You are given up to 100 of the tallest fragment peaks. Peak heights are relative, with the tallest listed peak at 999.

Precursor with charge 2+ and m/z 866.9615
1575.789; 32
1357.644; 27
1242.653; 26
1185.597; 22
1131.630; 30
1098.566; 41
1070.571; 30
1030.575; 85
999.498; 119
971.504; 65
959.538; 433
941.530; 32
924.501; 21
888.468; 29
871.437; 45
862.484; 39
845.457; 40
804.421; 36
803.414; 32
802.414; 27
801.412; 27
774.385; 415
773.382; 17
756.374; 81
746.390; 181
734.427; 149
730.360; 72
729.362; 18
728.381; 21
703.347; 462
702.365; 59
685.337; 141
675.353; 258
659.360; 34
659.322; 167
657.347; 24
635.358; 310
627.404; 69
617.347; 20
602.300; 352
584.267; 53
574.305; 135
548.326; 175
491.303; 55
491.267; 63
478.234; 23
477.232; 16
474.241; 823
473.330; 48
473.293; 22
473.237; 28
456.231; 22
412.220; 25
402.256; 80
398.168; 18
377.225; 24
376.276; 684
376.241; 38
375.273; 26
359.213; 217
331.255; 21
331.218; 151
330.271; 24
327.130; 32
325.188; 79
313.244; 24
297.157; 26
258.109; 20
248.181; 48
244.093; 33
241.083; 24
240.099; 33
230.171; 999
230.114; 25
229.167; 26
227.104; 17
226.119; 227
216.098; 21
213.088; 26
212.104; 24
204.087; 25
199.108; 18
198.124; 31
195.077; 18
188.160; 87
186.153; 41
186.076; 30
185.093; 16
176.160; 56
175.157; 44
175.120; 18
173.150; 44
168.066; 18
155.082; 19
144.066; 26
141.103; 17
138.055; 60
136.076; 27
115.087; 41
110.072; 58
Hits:
1. [TMT6plex]-EN[Deamidated]QTAPQVSGDK[TMT6plex], 0.98
PTMs: a TMT 6/10/11-plex tag on the N-terminus, deamidation on N2 and a TMT 6/10/11-plex tag on K12
Formula: C67[13C]8H123N17[15N]2O27
Precursor mass error: +2.3 ppm
Intensity explained: 78%
Bond coverage: 11 of 11
Interpreted peaks: int PQ-CO 198.12, int QT-H2O 212.10, int N[Deamidated]Q-CO 216.10, int PQ 226.12, int QT 230.11, cleaved tag 230.17, int N[Deamidated]Q 244.09, int APQ 297.16, int PQV 325.19, a1 331.22, b1 359.21, y1 376.28, int PQVS 412.22, b2-H2O 456.23, y2-H2O 473.29, b2 474.24, y2 491.30, y3 548.33, a3 574.31, int PQVSGD 584.27, b3 602.30, y4-H2O 617.35, y4 635.36, a4 675.35, b4-H2O 685.34, b4 703.35, y5 734.43, a5 746.39, b5-H2O 756.37, b5 774.39, y6-NH3 845.46, y6 862.48, b6 871.44, y7-H2O 941.53, y7 959.54, a7 971.50, b7 999.50, y8 1030.58, a8 1070.57, b8 1098.57, y9 1131.63, b9 1185.60, b11 1357.64

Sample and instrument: Source species: Mus musculus. Recorded for this sample: strain: C57BL/6J; material: pancreatic islets.